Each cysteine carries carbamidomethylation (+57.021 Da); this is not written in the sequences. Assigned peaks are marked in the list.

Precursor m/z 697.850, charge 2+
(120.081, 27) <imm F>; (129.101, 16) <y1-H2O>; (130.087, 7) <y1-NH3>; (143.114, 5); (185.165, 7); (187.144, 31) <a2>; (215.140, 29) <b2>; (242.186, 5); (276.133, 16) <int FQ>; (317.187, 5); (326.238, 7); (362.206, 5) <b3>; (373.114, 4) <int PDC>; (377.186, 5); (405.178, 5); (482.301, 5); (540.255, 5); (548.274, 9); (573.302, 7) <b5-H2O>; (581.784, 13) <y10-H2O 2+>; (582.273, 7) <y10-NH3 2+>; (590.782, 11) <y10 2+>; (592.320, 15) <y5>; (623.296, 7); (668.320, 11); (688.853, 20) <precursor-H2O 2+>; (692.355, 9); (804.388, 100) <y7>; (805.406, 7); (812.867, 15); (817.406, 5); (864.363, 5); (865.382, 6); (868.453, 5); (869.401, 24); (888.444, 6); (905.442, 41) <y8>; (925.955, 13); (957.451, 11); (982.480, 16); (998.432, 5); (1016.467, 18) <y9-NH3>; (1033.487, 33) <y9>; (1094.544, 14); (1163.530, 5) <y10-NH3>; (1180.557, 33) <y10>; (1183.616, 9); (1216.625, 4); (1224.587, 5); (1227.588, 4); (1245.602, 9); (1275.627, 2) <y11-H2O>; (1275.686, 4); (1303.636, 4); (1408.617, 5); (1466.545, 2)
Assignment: TLFQTPDCITAK (90%)
Molecular formula: C61H99N15O20S | Neutral mass: 1393.685 Da

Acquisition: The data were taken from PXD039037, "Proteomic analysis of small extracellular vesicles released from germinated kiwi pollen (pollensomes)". The material is from Actinidia chinensis. Sample details: material: extracellular vesicles from pollen; treatment: germinated pollen; medium: germination medium (10% sucrose, boric acid, calcium nitrate). Proteins were cut into peptides with trypsin. Mass spectrometer: TripleTOF 6600.